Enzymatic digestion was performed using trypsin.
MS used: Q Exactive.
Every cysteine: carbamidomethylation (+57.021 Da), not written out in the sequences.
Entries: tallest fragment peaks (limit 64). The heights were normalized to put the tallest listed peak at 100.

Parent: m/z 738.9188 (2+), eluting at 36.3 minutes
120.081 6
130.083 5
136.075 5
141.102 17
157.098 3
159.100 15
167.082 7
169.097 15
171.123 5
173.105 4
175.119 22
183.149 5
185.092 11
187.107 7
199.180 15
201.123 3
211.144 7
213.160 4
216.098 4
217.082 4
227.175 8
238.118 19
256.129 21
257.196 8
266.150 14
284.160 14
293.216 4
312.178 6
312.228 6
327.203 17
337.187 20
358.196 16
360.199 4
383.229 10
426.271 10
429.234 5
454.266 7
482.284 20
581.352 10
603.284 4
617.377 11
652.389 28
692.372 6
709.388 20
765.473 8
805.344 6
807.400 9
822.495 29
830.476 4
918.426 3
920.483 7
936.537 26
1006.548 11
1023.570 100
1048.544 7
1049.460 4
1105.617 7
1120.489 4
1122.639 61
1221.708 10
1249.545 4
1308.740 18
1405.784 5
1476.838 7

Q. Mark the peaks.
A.
ion	m/z
y1	175.119
y2	312.178
y4	482.284
y5	581.352
y6	652.389
y7	765.473
y8	822.495
y9	936.537
y10	1023.570
y11	1122.639
y12	1221.708
y13	1308.740
y14	1405.784
b2	169.097
b3	256.129
b5	454.266
y10-NH3	1006.548
y11-NH3	1105.617
b3-H2O	238.118
b4-H2O	337.187
a2	141.102
a5	426.271
prec	1476.838
internal VG	157.098
internal PS-H2O	167.082
internal PS	185.092
internal SV	187.107
internal PSV-H2O	266.150
internal PSV	284.160
internal PSVV	383.229

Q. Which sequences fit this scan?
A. APSVVSNGIAVGLHR - almost certain